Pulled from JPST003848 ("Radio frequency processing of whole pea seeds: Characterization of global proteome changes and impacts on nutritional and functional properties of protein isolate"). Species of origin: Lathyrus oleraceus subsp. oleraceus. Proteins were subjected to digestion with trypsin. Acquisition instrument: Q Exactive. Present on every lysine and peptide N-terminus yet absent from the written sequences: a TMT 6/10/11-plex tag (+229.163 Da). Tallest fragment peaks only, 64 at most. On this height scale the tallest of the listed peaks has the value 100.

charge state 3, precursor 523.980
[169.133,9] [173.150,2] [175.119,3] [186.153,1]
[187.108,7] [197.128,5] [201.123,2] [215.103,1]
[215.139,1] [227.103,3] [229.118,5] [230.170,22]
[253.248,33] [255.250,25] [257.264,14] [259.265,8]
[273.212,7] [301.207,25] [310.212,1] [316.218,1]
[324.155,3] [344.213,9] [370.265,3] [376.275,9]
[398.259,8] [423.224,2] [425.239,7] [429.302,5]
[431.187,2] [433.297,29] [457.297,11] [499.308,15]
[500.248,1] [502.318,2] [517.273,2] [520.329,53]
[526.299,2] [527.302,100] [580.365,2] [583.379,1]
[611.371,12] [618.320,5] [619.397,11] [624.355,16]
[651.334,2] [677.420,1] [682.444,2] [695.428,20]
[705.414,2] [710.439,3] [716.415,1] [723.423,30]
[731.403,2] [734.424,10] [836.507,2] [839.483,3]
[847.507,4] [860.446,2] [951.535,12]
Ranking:
1) APEPVLDVSGK (99%)
Calculated monoisotopic mass: 1568.9180 Da | Explained intensity: 73% | Species: Pisum sativum | Measured neutral mass: 1568.918 Da | Peptide ends: one end was not made by the enzyme | Order taken from the database: none
Peak annotations: y1 376.275, y2 433.297, y3 520.329, y4 619.397, y5 734.424, y6 847.507, b1 301.207, b2 398.259, b3 527.302, b4 624.355, b5 723.423, b6 836.507, b7 951.535, y3-18 502.318, y5-18 716.415, b5-18 705.414, a1 273.212, a2 370.265, a3 499.308, a5 695.428, internal PV-28 169.133, internal VS 187.108, internal PV 197.128, internal LD-28 201.123, internal DV 215.103, internal PE 227.103, internal LD 229.118, internal PVL 310.212, internal PEP 324.155, internal PEPV 423.224, internal PVLD 425.239, internal PEPVLD 651.334, cleaved tag 230.170